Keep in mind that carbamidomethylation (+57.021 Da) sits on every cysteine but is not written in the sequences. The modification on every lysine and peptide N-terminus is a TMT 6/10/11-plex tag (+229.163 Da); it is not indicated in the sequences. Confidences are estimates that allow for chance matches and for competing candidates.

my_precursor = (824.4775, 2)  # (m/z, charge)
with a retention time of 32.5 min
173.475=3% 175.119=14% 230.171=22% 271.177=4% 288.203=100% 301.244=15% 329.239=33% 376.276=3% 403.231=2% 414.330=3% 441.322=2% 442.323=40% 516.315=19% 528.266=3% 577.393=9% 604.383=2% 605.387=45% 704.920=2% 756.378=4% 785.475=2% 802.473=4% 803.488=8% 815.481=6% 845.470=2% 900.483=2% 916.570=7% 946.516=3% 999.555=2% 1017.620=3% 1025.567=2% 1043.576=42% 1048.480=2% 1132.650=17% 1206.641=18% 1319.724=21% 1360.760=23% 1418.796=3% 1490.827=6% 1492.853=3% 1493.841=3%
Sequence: VLYPTLTDIDIR
Probability: 0.85
Next best: VLYPTLTDLDIR - 0.10
Mods: only the fixed ones
Theoretical neutral mass: 1646.9446 Da
Neutral mass: 1646.940 Da
Order not shown by the fragments: none
Peak labels (top candidate):
288.203  y2
605.387  b3
1043.576  y9
442.323  b2
329.239  b1
1360.760  b10
230.171  tag ion
1319.724  y11
516.315  y4
1206.641  y10
1132.650  b8
301.244  a1
175.119  y1
577.393  a3
803.488  b5
916.570  b6
815.481  precursor-H2O++
271.177  y2-NH3
528.266  int. PTLTD
414.330  a2
946.516  y8
1017.620  b7
785.475  b5-H2O
1025.567  y9-H2O
403.231  y3
845.470  y7

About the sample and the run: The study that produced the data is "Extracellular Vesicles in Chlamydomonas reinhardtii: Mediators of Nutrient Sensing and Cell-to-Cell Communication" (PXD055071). Sample species: Chlamydomonas reinhardtii. Conditions of this sample: material: extracellular vesicles from culture medium. The digestion used trypsin. For these measurements the instrument was Orbitrap Fusion and fragmentation was done by HCD.